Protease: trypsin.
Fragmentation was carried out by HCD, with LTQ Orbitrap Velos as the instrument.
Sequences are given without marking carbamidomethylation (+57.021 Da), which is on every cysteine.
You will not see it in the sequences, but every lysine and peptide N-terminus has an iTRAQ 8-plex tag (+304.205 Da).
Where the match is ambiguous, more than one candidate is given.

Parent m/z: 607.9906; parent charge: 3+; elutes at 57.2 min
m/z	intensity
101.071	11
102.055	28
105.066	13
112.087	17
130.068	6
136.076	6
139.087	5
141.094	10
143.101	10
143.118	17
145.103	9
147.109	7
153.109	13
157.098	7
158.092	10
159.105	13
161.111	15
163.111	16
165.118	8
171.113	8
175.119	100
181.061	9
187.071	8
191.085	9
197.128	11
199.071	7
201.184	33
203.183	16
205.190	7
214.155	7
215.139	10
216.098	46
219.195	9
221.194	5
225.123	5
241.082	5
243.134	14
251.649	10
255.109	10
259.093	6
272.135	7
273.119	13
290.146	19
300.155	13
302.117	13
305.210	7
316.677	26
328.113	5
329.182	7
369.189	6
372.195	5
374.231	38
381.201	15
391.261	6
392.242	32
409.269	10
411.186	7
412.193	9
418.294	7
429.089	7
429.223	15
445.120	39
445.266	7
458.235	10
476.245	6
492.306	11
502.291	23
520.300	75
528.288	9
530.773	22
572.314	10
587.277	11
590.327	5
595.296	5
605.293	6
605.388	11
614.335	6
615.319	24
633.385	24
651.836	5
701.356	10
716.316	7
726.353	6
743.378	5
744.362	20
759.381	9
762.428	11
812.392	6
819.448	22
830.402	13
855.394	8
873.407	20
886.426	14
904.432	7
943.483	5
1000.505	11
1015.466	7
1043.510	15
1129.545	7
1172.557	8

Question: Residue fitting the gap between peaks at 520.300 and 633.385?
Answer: For a gap of 113.085, the match is leucine or isoleucine (L/I), with residue mass 113.084.

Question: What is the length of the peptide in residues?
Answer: It has 13 residues.

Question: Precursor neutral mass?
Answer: Neutral mass = 3 × (m/z − 1.00728) = 1820.950 Da.

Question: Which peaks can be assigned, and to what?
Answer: {"y1 +R": 175.119, "y2 +D": 290.146, "y5++ +SVR": 316.677, "y6++ +E": 381.201, "y9++ +GLE": 530.773, "y10++ +E": 595.296, "y11++ +L": 651.836, "b1 +S": 392.242, "b2 +Q": 520.300, "b3 +L": 633.385, "b4 +E": 762.428, "b5 +G": 819.448, "y1-NH3": 158.092, "y2-H2O": 272.135, "y2-NH3": 273.119, "y3-NH3": 429.223, "y4-NH3": 528.288, "y5-H2O": 614.335, "y5-NH3": 615.319, "y6-H2O": 743.378, "y6-NH3": 744.362, "y6-H2O++": 372.195, "y7-NH3": 873.407, "y9-NH3": 1043.510, "y10-NH3": 1172.557, "b2-H2O": 502.291, "a2": 492.306, "a3": 605.388, "internal GL-CO": 143.118, "internal GL": 171.113, "internal EG": 187.071, "internal LE-CO": 215.139, "internal LE-H2O": 225.123, "internal EE-H2O": 241.082, "internal LE": 243.134, "internal EE": 259.093, "internal LEG": 300.155, "internal SVRD": 458.235, "immonium Q": 101.071, "immonium E": 102.055, "immonium R-NH3": 112.087, "tag ion": 305.210}

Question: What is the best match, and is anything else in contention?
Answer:
- SQLEGLEESVRDR, 0.99